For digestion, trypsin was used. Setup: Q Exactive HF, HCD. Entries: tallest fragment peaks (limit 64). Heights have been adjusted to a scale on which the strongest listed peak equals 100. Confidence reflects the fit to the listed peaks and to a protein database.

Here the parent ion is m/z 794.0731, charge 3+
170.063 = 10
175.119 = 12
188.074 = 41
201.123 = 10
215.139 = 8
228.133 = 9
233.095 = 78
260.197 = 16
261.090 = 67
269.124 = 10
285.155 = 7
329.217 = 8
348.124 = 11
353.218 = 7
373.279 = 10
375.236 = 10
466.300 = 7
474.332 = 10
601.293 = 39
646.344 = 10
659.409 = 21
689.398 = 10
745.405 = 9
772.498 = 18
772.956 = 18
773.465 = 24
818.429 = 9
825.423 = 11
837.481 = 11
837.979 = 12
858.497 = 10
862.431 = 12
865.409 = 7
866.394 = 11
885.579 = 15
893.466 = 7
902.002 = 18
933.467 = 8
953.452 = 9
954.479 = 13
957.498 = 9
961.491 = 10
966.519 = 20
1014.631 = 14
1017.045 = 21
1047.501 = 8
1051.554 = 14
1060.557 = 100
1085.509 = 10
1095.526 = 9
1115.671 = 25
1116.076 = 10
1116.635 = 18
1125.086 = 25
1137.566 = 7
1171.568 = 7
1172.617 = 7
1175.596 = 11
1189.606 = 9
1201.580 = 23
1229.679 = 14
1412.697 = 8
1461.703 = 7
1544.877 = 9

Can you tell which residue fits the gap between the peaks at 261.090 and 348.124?
A difference of 87.034 is observed; it matches serine (S), residue mass 87.032.

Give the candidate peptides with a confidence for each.
MESTEEEGPFKTEIINATLIK, 0.99

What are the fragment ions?
- 215.139: int TL
- 228.133: int IN
- 233.095: a2
- 260.197: y2
- 261.090: b2
- 348.124: b3
- 373.279: y3
- 474.332: y4
- 659.409: y6
- 772.498: y7
- 772.956: y14++
- 773.465: y14++ iso1
- 837.481: y15++
- 837.979: y15++ iso1
- 885.579: y8
- 902.002: y16++
- 966.519: y17++
- 1014.631: y9
- 1017.045: y18++
- 1051.554: y19-H2O++
- 1060.557: y19++
- 1115.671: y10
- 1116.076: y20-H2O++
- 1125.086: y20++

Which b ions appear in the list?
b2 and b3.

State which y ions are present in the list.
y2, y3, y4, y6, y7, y8, y9, y10, y14, y15, y16, y17, y18, y19 and y20.